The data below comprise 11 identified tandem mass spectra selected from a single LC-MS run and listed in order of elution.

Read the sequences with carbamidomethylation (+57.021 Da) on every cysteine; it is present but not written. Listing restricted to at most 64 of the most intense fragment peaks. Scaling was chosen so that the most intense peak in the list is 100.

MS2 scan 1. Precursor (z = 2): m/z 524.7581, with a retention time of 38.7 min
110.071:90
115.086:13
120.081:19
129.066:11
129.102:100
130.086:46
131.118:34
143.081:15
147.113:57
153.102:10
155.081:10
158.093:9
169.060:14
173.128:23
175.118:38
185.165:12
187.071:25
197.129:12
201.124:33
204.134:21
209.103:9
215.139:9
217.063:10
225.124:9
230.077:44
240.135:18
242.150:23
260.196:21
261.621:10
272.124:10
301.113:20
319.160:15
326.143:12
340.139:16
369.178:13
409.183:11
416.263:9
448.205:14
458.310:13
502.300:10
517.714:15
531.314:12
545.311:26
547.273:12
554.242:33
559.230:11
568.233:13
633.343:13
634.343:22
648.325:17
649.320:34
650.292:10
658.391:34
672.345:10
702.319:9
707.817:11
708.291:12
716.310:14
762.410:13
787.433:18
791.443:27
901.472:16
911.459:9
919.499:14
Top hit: M[Oxidation]NELEQLR
How sure: 90%
Formula: C42H73N13O16S
Theoretical neutral mass: 1047.5019 Da
Precursor mass error: -0.2 ppm
Bond coverage: 6 of 7
Interpreted peaks:
110.071:90 (?)
115.086:13 (?)
120.081:19 (?)
129.066:11 (?)
129.102:100 (?)
130.086:46 (?)
131.118:34 (?)
143.081:15 (?)
147.113:57 (?)
153.102:10 (?)
155.081:10 (?)
158.093:9 (y1-NH3)
169.060:14 (?)
173.128:23 (?)
175.118:38 (y1)
185.165:12 (?)
187.071:25 (?)
197.129:12 (?)
201.124:33 (?)
204.134:21 (?)
209.103:9 (?)
215.139:9 (?)
217.063:10 (?)
225.124:9 (?)
230.077:44 (?)
240.135:18 (?)
242.150:23 (?)
260.196:21 (?)
261.621:10 (?)
272.124:10 (?)
301.113:20 (?)
319.160:15 (?)
326.143:12 (?)
340.139:16 (?)
369.178:13 (?)
409.183:11 (?)
416.263:9 (y3)
448.205:14 (?)
458.310:13 (?)
502.300:10 (?)
517.714:15 (?)
531.314:12 (?)
545.311:26 (y4)
547.273:12 (?)
554.242:33 (?)
559.230:11 (?)
568.233:13 (?)
633.343:13 (?)
634.343:22 (?)
648.325:17 (?)
649.320:34 (?)
650.292:10 (?)
658.391:34 (y5)
672.345:10 (?)
702.319:9 (?)
707.817:11 (?)
708.291:12 (?)
716.310:14 (?)
762.410:13 (?)
787.433:18 (y6)
791.443:27 (?)
901.472:16 (y7)
911.459:9 (?)
919.499:14 (?)
Another precursor seems to contribute: EGVITVEDGK (2+), giving y1 147.113, b2 187.071, y2 204.134, y3 319.160, y4 448.205, y5 547.273, y6 648.325

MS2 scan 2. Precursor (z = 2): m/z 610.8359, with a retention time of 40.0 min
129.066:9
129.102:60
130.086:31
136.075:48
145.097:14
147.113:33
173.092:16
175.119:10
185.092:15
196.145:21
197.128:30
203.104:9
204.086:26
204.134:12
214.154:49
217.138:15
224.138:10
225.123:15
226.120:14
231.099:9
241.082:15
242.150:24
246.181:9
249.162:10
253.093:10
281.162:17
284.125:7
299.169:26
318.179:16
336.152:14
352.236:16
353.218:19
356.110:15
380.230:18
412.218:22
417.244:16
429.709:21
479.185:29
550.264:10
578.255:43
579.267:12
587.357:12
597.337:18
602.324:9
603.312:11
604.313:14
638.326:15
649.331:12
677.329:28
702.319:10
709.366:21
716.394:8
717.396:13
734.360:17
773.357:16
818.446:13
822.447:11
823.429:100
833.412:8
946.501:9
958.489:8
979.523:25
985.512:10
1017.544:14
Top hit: QLGVPEHDVVK
How sure: 99%
Formula: C54H89N15O17
Theoretical neutral mass: 1219.6561 Da
Precursor mass error: +1.0 ppm
Bond coverage: 6 of 10
Interpreted peaks:
129.066:9 (?)
129.102:60 (y1-H2O)
130.086:31 (y1-NH3)
136.075:48 (?)
145.097:14 (?)
147.113:33 (y1)
173.092:16 (?)
175.119:10 (?)
185.092:15 (?)
196.145:21 (?)
197.128:30 (?)
203.104:9 (?)
204.086:26 (?)
204.134:12 (?)
214.154:49 (a2)
217.138:15 (?)
224.138:10 (b2-H2O)
225.123:15 (b2-NH3)
226.120:14 (?)
231.099:9 (?)
241.082:15 (?)
242.150:24 (b2)
246.181:9 (y2)
249.162:10 (?)
253.093:10 (?)
281.162:17 (b3-H2O)
284.125:7 (?)
299.169:26 (b3)
318.179:16 (?)
336.152:14 (?)
352.236:16 (?)
353.218:19 (?)
356.110:15 (?)
380.230:18 (b4-H2O)
412.218:22 (y7 2+)
417.244:16 (?)
429.709:21 (b8-H2O 2+)
479.185:29 (PEHD internal)
550.264:10 (?)
578.255:43 (PEHDV internal)
579.267:12 (?)
587.357:12 (?)
597.337:18 (y5)
602.324:9 (p-NH3 2+)
603.312:11 (?)
604.313:14 (?)
638.326:15 (?)
649.331:12 (?)
677.329:28 (PEHDVV internal)
702.319:10 (?)
709.366:21 (?)
716.394:8 (?)
717.396:13 (?)
734.360:17 (?)
773.357:16 (?)
818.446:13 (?)
822.447:11 (?)
823.429:100 (y7)
833.412:8 (?)
946.501:9 (?)
958.489:8 (?)
979.523:25 (y9)
985.512:10 (?)
1017.544:14 (?)

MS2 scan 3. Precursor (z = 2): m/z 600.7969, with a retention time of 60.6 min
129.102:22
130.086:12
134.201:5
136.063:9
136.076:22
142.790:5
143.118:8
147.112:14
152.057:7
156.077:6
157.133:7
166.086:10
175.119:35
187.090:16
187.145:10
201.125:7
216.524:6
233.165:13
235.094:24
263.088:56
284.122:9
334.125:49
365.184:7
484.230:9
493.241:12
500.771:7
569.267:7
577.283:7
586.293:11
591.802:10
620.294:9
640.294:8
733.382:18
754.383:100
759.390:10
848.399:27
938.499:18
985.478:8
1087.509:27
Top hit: MMALPAPQADR
How sure: 99%
Formula: C50H85N15O15S2
Theoretical neutral mass: 1199.5791 Da
Precursor mass error: +0.1 ppm
Bond coverage: 5 of 10
Interpreted peaks:
129.102:22 (?)
130.086:12 (?)
134.201:5 (?)
136.063:9 (?)
136.076:22 (?)
142.790:5 (?)
143.118:8 (?)
147.112:14 (?)
152.057:7 (?)
156.077:6 (?)
157.133:7 (?)
166.086:10 (?)
175.119:35 (y1)
187.090:16 (?)
187.145:10 (?)
201.125:7 (?)
216.524:6 (?)
233.165:13 (?)
235.094:24 (a2)
263.088:56 (b2)
284.122:9 (?)
334.125:49 (b3)
365.184:7 (?)
484.230:9 (?)
493.241:12 (?)
500.771:7 (?)
569.267:7 (y5-NH3)
577.283:7 (?)
586.293:11 (y5)
591.802:10 (?)
620.294:9 (?)
640.294:8 (?)
733.382:18 (?)
754.383:100 (y7)
759.390:10 (?)
848.399:27 (?)
938.499:18 (y9)
985.478:8 (?)
1087.509:27 (?)

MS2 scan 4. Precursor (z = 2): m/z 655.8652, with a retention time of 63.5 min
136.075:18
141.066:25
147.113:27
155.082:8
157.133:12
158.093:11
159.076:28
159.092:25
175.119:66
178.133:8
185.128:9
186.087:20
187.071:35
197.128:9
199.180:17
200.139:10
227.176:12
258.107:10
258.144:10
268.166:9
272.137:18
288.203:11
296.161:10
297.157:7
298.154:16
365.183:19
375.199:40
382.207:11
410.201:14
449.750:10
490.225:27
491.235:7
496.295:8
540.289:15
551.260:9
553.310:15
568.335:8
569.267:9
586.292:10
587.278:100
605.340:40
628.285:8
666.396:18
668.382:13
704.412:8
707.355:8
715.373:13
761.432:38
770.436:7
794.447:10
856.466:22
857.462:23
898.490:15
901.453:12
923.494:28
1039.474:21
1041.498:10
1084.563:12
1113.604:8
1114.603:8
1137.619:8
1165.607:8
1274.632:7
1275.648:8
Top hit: LLADHGVPGIYR
How sure: 99%
Formula: C60H95N17O16
Theoretical neutral mass: 1309.7143 Da
Precursor mass error: +1.2 ppm
Bond coverage: 6 of 11
Interpreted peaks:
136.075:18 (Imm-Y)
141.066:25 (?)
147.113:27 (?)
155.082:8 (?)
157.133:12 (?)
158.093:11 (y1-NH3)
159.076:28 (?)
159.092:25 (?)
175.119:66 (y1)
178.133:8 (?)
185.128:9 (?)
186.087:20 (?)
187.071:35 (?)
197.128:9 (?)
199.180:17 (a2)
200.139:10 (?)
227.176:12 (b2)
258.107:10 (?)
258.144:10 (?)
268.166:9 (PGI internal)
272.137:18 (?)
288.203:11 (?)
296.161:10 (?)
297.157:7 (?)
298.154:16 (?)
365.183:19 (?)
375.199:40 (?)
382.207:11 (?)
410.201:14 (?)
449.750:10 (y8 2+)
490.225:27 (?)
491.235:7 (?)
496.295:8 (?)
540.289:15 (?)
551.260:9 (?)
553.310:15 (?)
568.335:8 (?)
569.267:9 (?)
586.292:10 (?)
587.278:100 (?)
605.340:40 (y5)
628.285:8 (?)
666.396:18 (?)
668.382:13 (?)
704.412:8 (y6)
707.355:8 (?)
715.373:13 (?)
761.432:38 (y7)
770.436:7 (?)
794.447:10 (?)
856.466:22 (?)
857.462:23 (?)
898.490:15 (y8)
901.453:12 (?)
923.494:28 (?)
1039.474:21 (?)
1041.498:10 (?)
1084.563:12 (y10)
1113.604:8 (?)
1114.603:8 (?)
1137.619:8 (?)
1165.607:8 (?)
1274.632:7 (?)
1275.648:8 (?)
Another precursor seems to contribute: GEADGM[Oxidation]ICGTVSTTAAHLR (3+), giving b2 187.071, b3 258.107, y2 288.203, y6 668.382, y8 856.466, y11 1113.604

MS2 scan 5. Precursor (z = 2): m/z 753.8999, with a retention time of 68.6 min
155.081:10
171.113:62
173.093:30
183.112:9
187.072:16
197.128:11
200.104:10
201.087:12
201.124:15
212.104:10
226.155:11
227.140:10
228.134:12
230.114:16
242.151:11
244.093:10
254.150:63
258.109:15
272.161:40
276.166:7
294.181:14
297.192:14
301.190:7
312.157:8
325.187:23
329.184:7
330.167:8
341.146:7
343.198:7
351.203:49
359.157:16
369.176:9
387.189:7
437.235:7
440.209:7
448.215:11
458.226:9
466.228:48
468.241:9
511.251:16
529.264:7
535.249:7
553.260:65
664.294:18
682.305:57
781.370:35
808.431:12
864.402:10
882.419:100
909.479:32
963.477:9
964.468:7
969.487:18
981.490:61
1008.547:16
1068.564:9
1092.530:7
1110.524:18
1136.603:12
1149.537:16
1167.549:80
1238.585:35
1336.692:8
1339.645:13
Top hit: AVAEQVTSQFAVTR
How sure: 90%
Formula: C65H107N19O22
Theoretical neutral mass: 1505.7838 Da
Precursor mass error: +1.0 ppm
Bond coverage: 7 of 13
Interpreted peaks:
155.081:10 (?)
171.113:62 (b2)
173.093:30 (?)
183.112:9 (?)
187.072:16 (?)
197.128:11 (?)
200.104:10 (?)
201.087:12 (?)
201.124:15 (?)
212.104:10 (?)
226.155:11 (?)
227.140:10 (?)
228.134:12 (?)
230.114:16 (?)
242.151:11 (b3)
244.093:10 (?)
254.150:63 (?)
258.109:15 (?)
272.161:40 (?)
276.166:7 (y2)
294.181:14 (?)
297.192:14 (?)
301.190:7 (?)
312.157:8 (?)
325.187:23 (?)
329.184:7 (?)
330.167:8 (?)
341.146:7 (?)
343.198:7 (?)
351.203:49 (?)
359.157:16 (?)
369.176:9 (?)
387.189:7 (?)
437.235:7 (?)
440.209:7 (?)
448.215:11 (?)
458.226:9 (?)
466.228:48 (?)
468.241:9 (?)
511.251:16 (?)
529.264:7 (?)
535.249:7 (?)
553.260:65 (?)
664.294:18 (?)
682.305:57 (?)
781.370:35 (?)
808.431:12 (y7)
864.402:10 (?)
882.419:100 (?)
909.479:32 (y8)
963.477:9 (?)
964.468:7 (?)
969.487:18 (?)
981.490:61 (?)
1008.547:16 (y9)
1068.564:9 (?)
1092.530:7 (?)
1110.524:18 (?)
1136.603:12 (y10)
1149.537:16 (?)
1167.549:80 (?)
1238.585:35 (?)
1336.692:8 (y12)
1339.645:13 (?)

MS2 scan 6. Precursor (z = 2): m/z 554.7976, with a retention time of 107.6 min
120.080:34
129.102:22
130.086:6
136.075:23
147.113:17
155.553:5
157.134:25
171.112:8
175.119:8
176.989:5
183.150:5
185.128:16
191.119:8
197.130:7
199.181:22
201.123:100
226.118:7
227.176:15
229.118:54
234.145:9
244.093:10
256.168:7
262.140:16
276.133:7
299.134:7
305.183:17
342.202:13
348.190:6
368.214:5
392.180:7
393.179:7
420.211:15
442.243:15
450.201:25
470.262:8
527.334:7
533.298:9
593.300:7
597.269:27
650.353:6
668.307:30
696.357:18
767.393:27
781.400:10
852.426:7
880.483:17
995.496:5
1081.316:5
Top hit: DLLAYLDASK
How sure: 99%
Formula: C50H81N11O17
Theoretical neutral mass: 1107.5812 Da
Precursor mass error: -0.5 ppm
Bond coverage: 8 of 9
Interpreted peaks:
120.080:34 (?)
129.102:22 (y1-H2O)
130.086:6 (y1-NH3)
136.075:23 (Imm-Y)
147.113:17 (y1)
155.553:5 (?)
157.134:25 (LA-CO internal)
171.112:8 (?)
175.119:8 (?)
176.989:5 (?)
183.150:5 (?)
185.128:16 (LA internal)
191.119:8 (?)
197.130:7 (?)
199.181:22 (LL-CO internal)
201.123:100 (a2)
226.118:7 (?)
227.176:15 (LL internal)
229.118:54 (b2)
234.145:9 (y2)
244.093:10 (?)
256.168:7 (?)
262.140:16 (?)
276.133:7 (?)
299.134:7 (?)
305.183:17 (y3)
342.202:13 (b3)
348.190:6 (LAY internal)
368.214:5 (?)
392.180:7 (YLD internal)
393.179:7 (?)
420.211:15 (y4)
442.243:15 (?)
450.201:25 (?)
470.262:8 (?)
527.334:7 (?)
533.298:9 (y5)
593.300:7 (?)
597.269:27 (?)
650.353:6 (?)
668.307:30 (?)
696.357:18 (y6)
767.393:27 (y7)
781.400:10 (?)
852.426:7 (?)
880.483:17 (y8)
995.496:5 (?)
1081.316:5 (?)

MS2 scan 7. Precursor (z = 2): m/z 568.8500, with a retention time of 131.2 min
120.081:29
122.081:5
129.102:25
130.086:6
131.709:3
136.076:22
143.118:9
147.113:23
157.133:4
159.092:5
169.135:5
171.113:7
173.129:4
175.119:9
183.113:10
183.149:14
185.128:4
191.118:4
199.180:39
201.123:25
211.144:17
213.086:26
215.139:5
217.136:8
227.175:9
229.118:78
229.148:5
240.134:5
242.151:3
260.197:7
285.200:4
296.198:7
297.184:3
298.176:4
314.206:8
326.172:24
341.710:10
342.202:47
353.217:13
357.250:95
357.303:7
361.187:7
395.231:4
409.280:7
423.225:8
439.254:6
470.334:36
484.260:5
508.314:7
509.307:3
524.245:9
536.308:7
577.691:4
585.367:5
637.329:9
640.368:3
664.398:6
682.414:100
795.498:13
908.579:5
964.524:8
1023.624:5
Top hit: LDLIPDLPLK
How sure: 99%
Formula: C54H93N11O15
Theoretical neutral mass: 1135.6853 Da
Precursor mass error: +0.2 ppm
Bond coverage: 8 of 9
Interpreted peaks:
120.081:29 (?)
122.081:5 (?)
129.102:25 (y1-H2O)
130.086:6 (y1-NH3)
131.709:3 (?)
136.076:22 (?)
143.118:9 (?)
147.113:23 (y1)
157.133:4 (?)
159.092:5 (?)
169.135:5 (?)
171.113:7 (?)
173.129:4 (?)
175.119:9 (?)
183.113:10 (?)
183.149:14 (IP-CO internal)
185.128:4 (?)
191.118:4 (?)
199.180:39 (LI-CO internal)
201.123:25 (a2)
211.144:17 (IP internal)
213.086:26 (PD internal)
215.139:5 (?)
217.136:8 (?)
227.175:9 (LI internal)
229.118:78 (b2)
229.148:5 (?)
240.134:5 (?)
242.151:3 (?)
260.197:7 (y2)
285.200:4 (?)
296.198:7 (?)
297.184:3 (?)
298.176:4 (?)
314.206:8 (a3)
326.172:24 (IPD internal)
341.710:10 (y6 2+)
342.202:47 (b3)
353.217:13 (?)
357.250:95 (y3)
357.303:7 (?)
361.187:7 (?)
395.231:4 (?)
409.280:7 (?)
423.225:8 (PDLP internal)
439.254:6 (DLIP internal)
470.334:36 (y4)
484.260:5 (?)
508.314:7 (?)
509.307:3 (?)
524.245:9 (?)
536.308:7 (PDLPL internal)
577.691:4 (?)
585.367:5 (y5)
637.329:9 (?)
640.368:3 (?)
664.398:6 (y6-H2O)
682.414:100 (y6)
795.498:13 (y7)
908.579:5 (y8)
964.524:8 (?)
1023.624:5 (?)

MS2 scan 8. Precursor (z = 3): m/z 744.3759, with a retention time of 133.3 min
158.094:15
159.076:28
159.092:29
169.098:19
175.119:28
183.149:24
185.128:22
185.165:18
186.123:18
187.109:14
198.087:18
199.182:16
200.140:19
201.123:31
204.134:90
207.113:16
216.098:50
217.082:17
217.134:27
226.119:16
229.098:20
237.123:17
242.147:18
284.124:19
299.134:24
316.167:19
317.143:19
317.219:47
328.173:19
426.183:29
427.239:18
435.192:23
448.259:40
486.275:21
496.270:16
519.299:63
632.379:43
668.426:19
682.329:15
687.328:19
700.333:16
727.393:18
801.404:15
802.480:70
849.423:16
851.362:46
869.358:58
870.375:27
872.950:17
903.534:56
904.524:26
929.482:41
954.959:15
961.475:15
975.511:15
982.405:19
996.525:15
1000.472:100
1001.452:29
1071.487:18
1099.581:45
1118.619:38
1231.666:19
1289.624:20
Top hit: M[Oxidation]DKFTETMLSQTGLIAMIGK
How sure: 90%
Formula: C96H163N23O31S3
Theoretical neutral mass: 2230.1047 Da
Precursor mass error: +0.5 ppm
Bond coverage: 9 of 19
Interpreted peaks:
158.094:15 (?)
159.076:28 (?)
159.092:29 (?)
169.098:19 (?)
175.119:28 (?)
183.149:24 (?)
185.128:22 (?)
185.165:18 (?)
186.123:18 (y2-H2O)
187.109:14 (y2-NH3)
198.087:18 (?)
199.182:16 (?)
200.140:19 (?)
201.123:31 (?)
204.134:90 (y2)
207.113:16 (?)
216.098:50 (?)
217.082:17 (?)
217.134:27 (?)
226.119:16 (?)
229.098:20 (?)
237.123:17 (?)
242.147:18 (?)
284.124:19 (?)
299.134:24 (?)
316.167:19 (IAM internal)
317.143:19 (?)
317.219:47 (y3)
328.173:19 (?)
426.183:29 (b7-H2O 2+)
427.239:18 (?)
435.192:23 (b7 2+)
448.259:40 (y4)
486.275:21 (?)
496.270:16 (?)
519.299:63 (y5)
632.379:43 (y6)
668.426:19 (?)
682.329:15 (?)
687.328:19 (?)
700.333:16 (?)
727.393:18 (?)
801.404:15 (?)
802.480:70 (y8)
849.423:16 (?)
851.362:46 (b7-H2O)
869.358:58 (b7)
870.375:27 (?)
872.950:17 (?)
903.534:56 (y9)
904.524:26 (?)
929.482:41 (?)
954.959:15 (?)
961.475:15 (?)
975.511:15 (?)
982.405:19 (b8-H2O)
996.525:15 (?)
1000.472:100 (?)
1001.452:29 (?)
1071.487:18 (?)
1099.581:45 (?)
1118.619:38 (y11)
1231.666:19 (?)
1289.624:20 (?)

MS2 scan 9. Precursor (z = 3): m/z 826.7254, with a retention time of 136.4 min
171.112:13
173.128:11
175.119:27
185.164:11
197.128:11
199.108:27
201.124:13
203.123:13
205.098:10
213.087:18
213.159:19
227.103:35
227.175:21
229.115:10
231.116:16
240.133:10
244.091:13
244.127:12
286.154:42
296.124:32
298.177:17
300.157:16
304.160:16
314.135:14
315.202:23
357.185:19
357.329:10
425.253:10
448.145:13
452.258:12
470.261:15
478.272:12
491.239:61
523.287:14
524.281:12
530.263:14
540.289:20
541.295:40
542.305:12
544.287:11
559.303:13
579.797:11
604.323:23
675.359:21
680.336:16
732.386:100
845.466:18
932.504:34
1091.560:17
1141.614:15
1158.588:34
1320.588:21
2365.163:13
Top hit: VWAFLGDGETDEPESLGAIGMAGR
How sure: 90%
Formula: C108H164N28O37S
Theoretical neutral mass: 2477.1533 Da
Precursor mass error: +0.4 ppm
Bond coverage: 10 of 23
Interpreted peaks:
171.112:13 (?)
173.128:11 (?)
175.119:27 (y1)
185.164:11 (?)
197.128:11 (?)
199.108:27 (?)
201.124:13 (?)
203.123:13 (?)
205.098:10 (?)
213.087:18 (?)
213.159:19 (?)
227.103:35 (?)
227.175:21 (?)
229.115:10 (?)
231.116:16 (?)
240.133:10 (?)
244.091:13 (?)
244.127:12 (?)
286.154:42 (b2)
296.124:32 (PES-H2O internal)
298.177:17 (?)
300.157:16 (?)
304.160:16 (?)
314.135:14 (PES internal)
315.202:23 (?)
357.185:19 (b3)
357.329:10 (?)
425.253:10 (?)
448.145:13 (?)
452.258:12 (?)
470.261:15 (?)
478.272:12 (?)
491.239:61 (y5)
523.287:14 (?)
524.281:12 (?)
530.263:14 (?)
540.289:20 (?)
541.295:40 (?)
542.305:12 (?)
544.287:11 (?)
559.303:13 (?)
579.797:11 (y12 2+)
604.323:23 (y6)
675.359:21 (y7)
680.336:16 (?)
732.386:100 (y8)
845.466:18 (y9)
932.504:34 (y10)
1091.560:17 (?)
1141.614:15 (?)
1158.588:34 (y12)
1320.588:21 (b12)
2365.163:13 (?)

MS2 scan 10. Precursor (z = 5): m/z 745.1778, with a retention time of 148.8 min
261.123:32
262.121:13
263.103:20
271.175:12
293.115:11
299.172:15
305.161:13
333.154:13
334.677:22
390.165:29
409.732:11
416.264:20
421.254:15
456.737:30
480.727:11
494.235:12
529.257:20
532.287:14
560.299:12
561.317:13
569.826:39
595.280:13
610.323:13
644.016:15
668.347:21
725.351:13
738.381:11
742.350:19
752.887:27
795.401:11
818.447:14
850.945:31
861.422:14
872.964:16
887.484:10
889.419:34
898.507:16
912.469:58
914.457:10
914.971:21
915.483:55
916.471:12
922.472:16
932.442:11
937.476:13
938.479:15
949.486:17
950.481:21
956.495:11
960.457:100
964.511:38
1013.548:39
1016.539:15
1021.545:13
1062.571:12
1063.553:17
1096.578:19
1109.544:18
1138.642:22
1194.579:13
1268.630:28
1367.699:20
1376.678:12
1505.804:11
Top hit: DGLHATFFAPYEFGGAIVGAPVHVGDALPFHDGALR
How sure: 90%
Formula: C174H249N45O47
Theoretical neutral mass: 3720.8478 Da
Precursor mass error: +1.3 ppm
Bond coverage: 16 of 35
Interpreted peaks:
261.123:32 (PY internal)
262.121:13 (?)
263.103:20 (?)
271.175:12 (y2-NH3)
293.115:11 (YE internal)
299.172:15 (GGAI internal)
305.161:13 (?)
333.154:13 (FGGA internal)
334.677:22 (y6 2+)
390.165:29 (PYE internal)
409.732:11 (?)
416.264:20 (y4)
421.254:15 (?)
456.737:30 (y8 2+)
480.727:11 (b9 2+)
494.235:12 (b5)
529.257:20 (b10 2+)
532.287:14 (?)
560.299:12 (?)
561.317:13 (?)
569.826:39 (?)
595.280:13 (b6)
610.323:13 (y18 3+)
644.016:15 (?)
668.347:21 (y6)
725.351:13 (?)
738.381:11 (?)
742.350:19 (b7)
752.887:27 (y14 2+)
795.401:11 (?)
818.447:14 (?)
850.945:31 (y16 2+)
861.422:14 (a8)
872.964:16 (?)
887.484:10 (?)
889.419:34 (b8)
898.507:16 (?)
912.469:58 (y8)
914.457:10 (?)
914.971:21 (y18 2+)
915.483:55 (?)
916.471:12 (?)
922.472:16 (?)
932.442:11 (?)
937.476:13 (b28 3+)
938.479:15 (?)
949.486:17 (?)
950.481:21 (?)
956.495:11 (?)
960.457:100 (b9)
964.511:38 (y19 2+)
1013.548:39 (?)
1016.539:15 (?)
1021.545:13 (?)
1062.571:12 (?)
1063.553:17 (?)
1096.578:19 (y10)
1109.544:18 (b22 2+)
1138.642:22 (?)
1194.579:13 (y11-NH3)
1268.630:28 (y12)
1367.699:20 (y13)
1376.678:12 (?)
1505.804:11 (?)

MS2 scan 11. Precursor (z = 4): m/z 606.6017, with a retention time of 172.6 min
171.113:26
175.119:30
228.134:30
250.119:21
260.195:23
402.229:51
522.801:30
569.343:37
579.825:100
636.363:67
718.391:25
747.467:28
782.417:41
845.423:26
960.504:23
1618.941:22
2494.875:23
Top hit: RAELVPHLQNLYELFQVLLK
How sure: 90%
Formula: C114H183N29O29
Theoretical neutral mass: 2422.3737 Da
Precursor mass error: +1.7 ppm
Bond coverage: 8 of 19
Interpreted peaks:
171.113:26 (?)
175.119:30 (?)
228.134:30 (NL internal)
250.119:21 (?)
260.195:23 (y2)
402.229:51 (b7 2+)
522.801:30 (b9 2+)
569.343:37 (b5)
579.825:100 (b10 2+)
636.363:67 (b11 2+)
718.391:25 (?)
747.467:28 (y6)
782.417:41 (b13 2+)
845.423:26 (?)
960.504:23 (?)
1618.941:22 (?)
2494.875:23 (?)

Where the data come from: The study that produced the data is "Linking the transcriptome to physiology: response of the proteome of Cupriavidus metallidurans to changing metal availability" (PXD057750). Species of origin: Cupriavidus metallidurans CH34. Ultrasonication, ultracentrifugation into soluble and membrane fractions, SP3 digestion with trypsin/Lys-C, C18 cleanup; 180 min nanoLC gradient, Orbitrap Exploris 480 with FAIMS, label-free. Conditions of this sample: medium: Tris-buffered mineral salt medium with sodium gluconate. The digesting enzyme was trypsin. Instrument: Orbitrap Exploris 480; fragmentation: HCD.